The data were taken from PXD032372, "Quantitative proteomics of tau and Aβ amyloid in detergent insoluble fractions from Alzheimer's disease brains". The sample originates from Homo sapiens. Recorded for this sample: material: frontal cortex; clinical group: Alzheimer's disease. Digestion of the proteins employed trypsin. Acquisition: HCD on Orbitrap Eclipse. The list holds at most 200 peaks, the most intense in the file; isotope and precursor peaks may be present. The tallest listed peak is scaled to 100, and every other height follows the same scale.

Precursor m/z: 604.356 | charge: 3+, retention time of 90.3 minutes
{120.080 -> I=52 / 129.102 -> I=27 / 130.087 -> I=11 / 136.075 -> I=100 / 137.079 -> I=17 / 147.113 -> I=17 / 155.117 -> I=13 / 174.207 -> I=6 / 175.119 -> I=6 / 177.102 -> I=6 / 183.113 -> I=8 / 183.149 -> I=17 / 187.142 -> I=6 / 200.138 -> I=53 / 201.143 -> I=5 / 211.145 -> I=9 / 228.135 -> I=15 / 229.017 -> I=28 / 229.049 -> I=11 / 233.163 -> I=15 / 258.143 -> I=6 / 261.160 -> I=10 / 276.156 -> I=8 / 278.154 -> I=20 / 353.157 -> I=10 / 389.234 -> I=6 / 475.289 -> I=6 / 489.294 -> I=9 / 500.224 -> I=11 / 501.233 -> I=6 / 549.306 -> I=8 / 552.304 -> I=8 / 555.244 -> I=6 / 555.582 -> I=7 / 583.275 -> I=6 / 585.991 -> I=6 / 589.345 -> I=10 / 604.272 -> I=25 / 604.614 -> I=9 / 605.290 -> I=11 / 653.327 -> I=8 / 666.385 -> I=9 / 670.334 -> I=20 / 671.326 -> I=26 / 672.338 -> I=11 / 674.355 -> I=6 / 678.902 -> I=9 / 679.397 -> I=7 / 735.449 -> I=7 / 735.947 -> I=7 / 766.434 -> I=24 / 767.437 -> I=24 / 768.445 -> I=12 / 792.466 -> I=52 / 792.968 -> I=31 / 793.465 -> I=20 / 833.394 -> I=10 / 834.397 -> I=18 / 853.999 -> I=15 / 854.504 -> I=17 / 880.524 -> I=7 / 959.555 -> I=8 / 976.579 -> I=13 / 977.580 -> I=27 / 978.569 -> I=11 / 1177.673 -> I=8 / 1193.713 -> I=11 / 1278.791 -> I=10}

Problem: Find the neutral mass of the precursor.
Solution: From (m/z − 1.00728) × 3 we get 1810.046 Da.

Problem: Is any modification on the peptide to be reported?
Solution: No, nothing to report.

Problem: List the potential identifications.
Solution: NINLQLRPSLITGIMK [confident, 99%]

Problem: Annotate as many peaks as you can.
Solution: [(129.102, "y1-H2O"), (130.087, "y1-NH3"), (147.113, "y1"), (200.138, "a2"), (201.143, "a2 isotope"), (228.135, "b2"), (278.154, "y2"), (475.289, "b8++"), (549.306, "y5"), (678.902, "y12++"), (735.449, "y13++"), (735.947, "y13++ isotope"), (792.466, "y14++"), (792.968, "y14++ isotope"), (793.465, "y14++ 2nd isotope"), (959.555, "y9")]

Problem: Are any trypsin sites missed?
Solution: None.

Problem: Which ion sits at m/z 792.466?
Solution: The ion at m/z 792.466 is y14++, corresponding to the last 14 residues (NLQLRPSLITGIMK), charge 2+.

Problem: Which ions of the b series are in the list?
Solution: b2 and b8.

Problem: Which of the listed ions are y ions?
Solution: y1, y2, y5, y9, y12, y13 and y14.